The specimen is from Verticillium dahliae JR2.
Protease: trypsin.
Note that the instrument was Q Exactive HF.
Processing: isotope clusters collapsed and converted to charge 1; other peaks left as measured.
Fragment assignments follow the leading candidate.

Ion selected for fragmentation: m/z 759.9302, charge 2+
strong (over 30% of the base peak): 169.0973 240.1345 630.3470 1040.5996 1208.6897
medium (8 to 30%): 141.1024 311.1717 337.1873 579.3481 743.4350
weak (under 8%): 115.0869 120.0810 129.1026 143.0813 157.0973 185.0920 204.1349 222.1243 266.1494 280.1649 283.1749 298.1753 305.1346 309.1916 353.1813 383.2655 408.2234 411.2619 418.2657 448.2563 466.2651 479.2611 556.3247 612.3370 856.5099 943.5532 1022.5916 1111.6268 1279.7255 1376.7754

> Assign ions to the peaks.
a2 (115.0869); y1-H2O (129.1026); int AP-CO (141.1024); b2 (143.0813); int PS-CO (157.0973); int AP (169.0973); int PS (185.0920); y2 (204.1349); b3-H2O (222.1243); b3 (240.1345); int PAP (266.1494); int PSL-H2O (280.1649); a4 (283.1749); int PSL (298.1753); b4 (311.1717); int APAP (337.1873); int PAPS (353.1813); b5 (408.2234); int PSLL (411.2619); y4 (418.2657); int PAPSL (466.2651); b6 (479.2611); y11++ (556.3247); int PAPSLL (579.3481); y6-H2O (612.3370); y6 (630.3470); y7 (743.4350); y8 (856.5099); y9 (943.5532); y10-H2O (1022.5916); y10 (1040.5996); y11 (1111.6268); y12 (1208.6897); y13 (1279.7255); y14 (1376.7754)

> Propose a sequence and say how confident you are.
1) AAPAPAPSLLPDLTGK (confidence 0.99)